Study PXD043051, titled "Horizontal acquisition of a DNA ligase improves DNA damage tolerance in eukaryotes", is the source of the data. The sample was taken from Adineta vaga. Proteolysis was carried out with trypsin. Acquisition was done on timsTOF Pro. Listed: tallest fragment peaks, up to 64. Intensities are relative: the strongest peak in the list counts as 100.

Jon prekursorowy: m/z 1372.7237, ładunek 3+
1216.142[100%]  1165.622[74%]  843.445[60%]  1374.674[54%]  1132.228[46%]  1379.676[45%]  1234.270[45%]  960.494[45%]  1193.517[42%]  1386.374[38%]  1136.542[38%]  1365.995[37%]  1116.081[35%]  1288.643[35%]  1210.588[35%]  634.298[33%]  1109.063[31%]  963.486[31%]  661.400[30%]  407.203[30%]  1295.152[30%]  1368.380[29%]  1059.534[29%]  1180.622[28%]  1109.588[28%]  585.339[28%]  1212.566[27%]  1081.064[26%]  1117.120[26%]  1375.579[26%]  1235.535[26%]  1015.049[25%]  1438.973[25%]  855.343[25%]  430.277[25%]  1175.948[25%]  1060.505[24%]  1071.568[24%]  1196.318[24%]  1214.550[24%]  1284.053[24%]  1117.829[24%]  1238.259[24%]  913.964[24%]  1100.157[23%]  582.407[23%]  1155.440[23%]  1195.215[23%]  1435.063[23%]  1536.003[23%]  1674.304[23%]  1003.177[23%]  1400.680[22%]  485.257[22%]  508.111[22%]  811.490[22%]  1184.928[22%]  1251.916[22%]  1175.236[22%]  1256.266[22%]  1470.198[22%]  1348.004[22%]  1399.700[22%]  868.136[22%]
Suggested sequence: KIDDIIIEYISNENC(+57.02)LILAVTPANIDIVTSDALVMAR
Conf.: 0.60
Runners-up: other (prob. 0.40)
Observed mass: 4115.149 Da
Peaks accounted for:
1216.142[100%][b21++]  1165.622[74%][b20++]  843.445[60%][y16++]  1374.674[54%][n/a]  1132.228[46%][n/a]  1379.676[45%][n/a]  1234.270[45%][n/a]  960.494[45%][n/a]  1193.517[42%][n/a]  1386.374[38%][n/a]  1136.542[38%][n/a]  1365.995[37%][n/a]  1116.081[35%][b19++]  1288.643[35%][n/a]  1210.588[35%][n/a]  634.298[33%][n/a]  1109.063[31%][n/a]  963.486[31%][y9]  661.400[30%][n/a]  407.203[30%][n/a]  1295.152[30%][n/a]  1368.380[29%][n/a]  1059.534[29%][n/a]  1180.622[28%][n/a]  1109.588[28%][n/a]  585.339[28%][n/a]  1212.566[27%][n/a]  1081.064[26%][n/a]  1117.120[26%][n/a]  1375.579[26%][n/a]  1235.535[26%][n/a]  1015.049[25%][n/a]  1438.973[25%][n/a]  855.343[25%][n/a]  430.277[25%][n/a]  1175.948[25%][n/a]  1060.505[24%][n/a]  1071.568[24%][b18-H2O++]  1196.318[24%][n/a]  1214.550[24%][n/a]  1284.053[24%][n/a]  1117.829[24%][n/a]  1238.259[24%][n/a]  913.964[24%][n/a]  1100.157[23%][n/a]  582.407[23%][n/a]  1155.440[23%][n/a]  1195.215[23%][n/a]  1435.063[23%][n/a]  1536.003[23%][n/a]  1674.304[23%][n/a]  1003.177[23%][n/a]  1400.680[22%][n/a]  485.257[22%][n/a]  508.111[22%][n/a]  811.490[22%][b7]  1184.928[22%][n/a]  1251.916[22%][n/a]  1175.236[22%][n/a]  1256.266[22%][n/a]  1470.198[22%][n/a]  1348.004[22%][n/a]  1399.700[22%][n/a]  868.136[22%][n/a]